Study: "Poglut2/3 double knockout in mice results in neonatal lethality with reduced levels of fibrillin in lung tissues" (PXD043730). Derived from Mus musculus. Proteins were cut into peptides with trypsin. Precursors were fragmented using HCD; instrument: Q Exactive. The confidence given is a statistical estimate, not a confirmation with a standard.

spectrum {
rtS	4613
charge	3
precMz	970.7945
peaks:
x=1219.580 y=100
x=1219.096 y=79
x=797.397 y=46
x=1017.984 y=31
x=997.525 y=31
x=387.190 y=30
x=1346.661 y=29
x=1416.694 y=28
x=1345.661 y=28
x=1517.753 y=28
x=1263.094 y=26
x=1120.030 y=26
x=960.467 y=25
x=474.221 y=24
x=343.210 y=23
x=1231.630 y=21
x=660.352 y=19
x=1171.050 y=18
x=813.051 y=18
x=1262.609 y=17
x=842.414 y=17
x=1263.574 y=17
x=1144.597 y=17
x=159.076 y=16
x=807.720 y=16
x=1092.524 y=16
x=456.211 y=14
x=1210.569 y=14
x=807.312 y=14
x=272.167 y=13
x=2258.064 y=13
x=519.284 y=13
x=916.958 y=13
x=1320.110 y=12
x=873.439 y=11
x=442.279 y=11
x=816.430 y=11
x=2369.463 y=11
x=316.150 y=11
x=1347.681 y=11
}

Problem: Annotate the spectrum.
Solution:
mz,ion
159.076,b(2)
272.167,y(2)
316.150,internal-LDS
343.210,y(3)
387.190,b(4)
442.279,y(4)
456.211,b(5)-18
474.221,b(5)
660.352,y(5)
797.397,y(6)
873.439,y(15)^2
916.958,y(16)^2
960.467,y(17)^2
997.525,y(8)
1017.984,y(18)^2
1120.030,y(20)^2
1144.597,y(9)
1210.569,y(22)-17^2
1219.096,y(22)^2
1231.630,y(10)
1262.609,y(23)^2
1320.110,b(25)^2
1345.661,y(11)
1346.661,y(11) 13C
1416.694,y(12)
1517.753,y(13)

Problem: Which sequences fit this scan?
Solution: TGLDSPTGFDSSDITANSFTVHW(+31.99)VAPR
Conf.: 90%
Could also be: none

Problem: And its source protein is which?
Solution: Fibronectin (Fn1, P11276), residues 1446 to 1472.

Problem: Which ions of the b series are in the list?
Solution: b2, b4, b5 and b25.